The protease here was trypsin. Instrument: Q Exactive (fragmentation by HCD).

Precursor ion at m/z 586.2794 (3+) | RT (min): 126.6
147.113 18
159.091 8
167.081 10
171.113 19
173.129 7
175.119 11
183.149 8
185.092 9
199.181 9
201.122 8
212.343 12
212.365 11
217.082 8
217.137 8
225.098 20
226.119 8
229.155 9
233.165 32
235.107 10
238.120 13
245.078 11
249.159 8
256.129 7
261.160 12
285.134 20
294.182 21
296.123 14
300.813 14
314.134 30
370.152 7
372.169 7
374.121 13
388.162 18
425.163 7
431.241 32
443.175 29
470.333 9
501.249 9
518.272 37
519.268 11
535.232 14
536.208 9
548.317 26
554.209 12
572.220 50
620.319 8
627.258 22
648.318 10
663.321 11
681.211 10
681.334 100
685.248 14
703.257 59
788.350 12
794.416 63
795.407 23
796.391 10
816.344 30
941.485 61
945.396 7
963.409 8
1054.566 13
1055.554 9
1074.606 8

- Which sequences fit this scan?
  PTDEEMLFIYSHFK, 99%

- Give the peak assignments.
  y1 at 147.11; y2 at 294.18; y3 at 431.24; y4 at 518.27; y5 at 681.33; y6 at 794.42; y7 at 941.49; y8 at 1054.57; b3 at 314.13; b4 at 443.18; b5 at 572.22; b6 at 703.26; b7 at 816.34; b8 at 963.41; y4-NH3 at 501.25; y5-H2O at 663.32; y8-NH3^2+ at 519.27; b3-H2O at 296.12; b4-H2O at 425.16; b5-H2O at 554.21; b6-H2O at 685.25; b8-H2O at 945.40; a2 at 171.11; a7 at 788.35; int TD at 217.08; int SH at 225.10; int LF-CO at 233.17; int DE at 245.08; int LF at 261.16; int HF at 285.13; int YSH-H2O at 370.15; int SHF at 372.17; int DEE at 374.12; int YSH at 388.16; int YSHF at 535.23

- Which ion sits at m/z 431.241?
  For m/z 431.241, the assignment is y3: the last 3 residues (HFK), charge 1+.

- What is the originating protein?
  Acyl-CoA-binding protein (Dbi, P11030), residues 20 to 33.

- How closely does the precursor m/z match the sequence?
  The calculated m/z comes out at 586.2799, for an error of -0.8 ppm.